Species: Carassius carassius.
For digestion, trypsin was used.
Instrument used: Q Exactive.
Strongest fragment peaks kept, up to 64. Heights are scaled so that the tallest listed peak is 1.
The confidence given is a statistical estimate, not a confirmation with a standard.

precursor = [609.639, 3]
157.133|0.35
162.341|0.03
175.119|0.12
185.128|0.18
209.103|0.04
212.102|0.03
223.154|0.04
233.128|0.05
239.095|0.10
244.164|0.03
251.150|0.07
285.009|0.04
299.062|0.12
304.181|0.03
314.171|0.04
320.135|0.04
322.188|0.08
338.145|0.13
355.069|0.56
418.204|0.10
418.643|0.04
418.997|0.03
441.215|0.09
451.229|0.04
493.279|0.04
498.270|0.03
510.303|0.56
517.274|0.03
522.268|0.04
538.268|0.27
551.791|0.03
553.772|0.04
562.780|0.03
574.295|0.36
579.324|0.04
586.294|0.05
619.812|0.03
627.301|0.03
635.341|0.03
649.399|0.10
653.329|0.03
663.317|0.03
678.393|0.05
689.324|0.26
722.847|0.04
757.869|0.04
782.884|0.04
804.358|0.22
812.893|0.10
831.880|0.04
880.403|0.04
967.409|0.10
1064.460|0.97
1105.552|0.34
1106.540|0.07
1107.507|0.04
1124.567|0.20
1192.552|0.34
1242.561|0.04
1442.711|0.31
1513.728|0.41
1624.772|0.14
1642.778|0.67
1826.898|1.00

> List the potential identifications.
ALEAHLKPYDDGVQDR
Estimated confidence: 99%

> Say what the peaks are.
157.133,a2
175.119,y1
185.128,b2
209.103,int. AH
223.154,int. HL-CO
251.150,int. HL
314.171,b3
320.135,int. EAH-H2O
322.188,int. AHL
338.145,int. EAH
418.204,y3
451.229,int. LEAH
517.274,y4
522.268,b5
574.295,y5
627.301,b11++
635.341,b6
653.329,y11++
689.324,y6
804.358,y7
812.893,y14-H2O++
967.409,y8
1064.460,y9
1192.552,y10
1442.711,y12
1513.728,y13
1624.772,y14-H2O
1642.778,y14
1826.898,precursor

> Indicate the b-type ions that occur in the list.
b2, b3, b5, b6 and b11.

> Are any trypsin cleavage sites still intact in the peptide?
No.

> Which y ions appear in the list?
y1, y3, y4, y5, y6, y7, y8, y9, y10, y11, y12, y13 and y14.

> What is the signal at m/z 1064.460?
m/z 1064.460 represents y9, namely the last 9 residues (PYDDGVQDR), charge 1+.